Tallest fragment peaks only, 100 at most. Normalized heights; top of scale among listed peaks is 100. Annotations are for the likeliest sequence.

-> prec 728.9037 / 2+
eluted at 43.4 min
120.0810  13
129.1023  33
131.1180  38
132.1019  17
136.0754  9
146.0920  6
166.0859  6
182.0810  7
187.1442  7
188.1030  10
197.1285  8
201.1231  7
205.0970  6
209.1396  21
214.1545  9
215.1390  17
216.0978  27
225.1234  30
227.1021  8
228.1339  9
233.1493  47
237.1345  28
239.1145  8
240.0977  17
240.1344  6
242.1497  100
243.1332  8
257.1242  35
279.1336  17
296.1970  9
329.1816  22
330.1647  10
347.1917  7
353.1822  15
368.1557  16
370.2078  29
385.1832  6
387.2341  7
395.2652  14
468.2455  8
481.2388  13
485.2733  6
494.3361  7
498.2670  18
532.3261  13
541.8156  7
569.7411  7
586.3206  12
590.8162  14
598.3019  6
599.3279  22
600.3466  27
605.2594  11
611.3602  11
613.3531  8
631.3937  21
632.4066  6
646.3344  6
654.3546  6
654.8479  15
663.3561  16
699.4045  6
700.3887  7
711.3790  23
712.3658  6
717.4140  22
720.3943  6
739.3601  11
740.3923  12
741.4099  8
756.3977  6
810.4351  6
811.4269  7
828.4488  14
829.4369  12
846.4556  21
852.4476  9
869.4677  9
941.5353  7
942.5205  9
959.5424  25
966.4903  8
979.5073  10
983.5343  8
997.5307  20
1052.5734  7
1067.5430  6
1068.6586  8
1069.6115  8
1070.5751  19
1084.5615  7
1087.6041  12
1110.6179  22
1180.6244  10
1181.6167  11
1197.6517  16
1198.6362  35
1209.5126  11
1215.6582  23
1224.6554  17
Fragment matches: 132.1019 (y1); 233.1493 (y2); 347.1917 (y3); 717.4140 (y6); 846.4556 (y7); 959.5424 (y8); 1087.6041 (y9); 1215.6582 (y10); 242.1497 (b2); 370.2078 (b3); 498.2670 (b4); 740.3923 (b6); 997.5307 (b8); 1110.6179 (b9); 1224.6554 (b10); 663.3561 (b11^2+); 215.1390 (y2-H2O); 329.1816 (y3-H2O); 330.1647 (y3-NH3); 699.4045 (y6-H2O); 700.3887 (y6-NH3); 828.4488 (y7-H2O); 829.4369 (y7-NH3); 941.5353 (y8-H2O); 942.5205 (y8-NH3); 1070.5751 (y9-NH3); 1197.6517 (y10-H2O); 1198.6362 (y10-NH3); 599.3279 (y10-H2O^2+); 225.1234 (b2-NH3); 353.1822 (b3-NH3); 481.2388 (b4-NH3); 654.3546 (b11-H2O^2+); 654.8479 (b11-NH3^2+); 214.1545 (a2); 720.3943 (precursor-NH3^2+); 188.1030 (internal NT-CO); 216.0978 (internal NT); 228.1339 (internal LN); 243.1332 (internal LE); 257.1242 (internal QQ); 385.1832 (internal QQQ); 485.2733 (internal KELN)
Candidates:
1. IQQQLEKELNTL (very high)
PTMs: none
Mass error: -0.3 ppm
Matched intensity: 56%
Bond coverage: 9 of 11
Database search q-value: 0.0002
Measured neutral mass: 1455.793 Da

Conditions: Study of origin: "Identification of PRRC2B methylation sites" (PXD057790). The biological material was derived from Homo sapiens. enzyme=chymotrypsin. The spectra come from Q Exactive, and fragmentation was by HCD.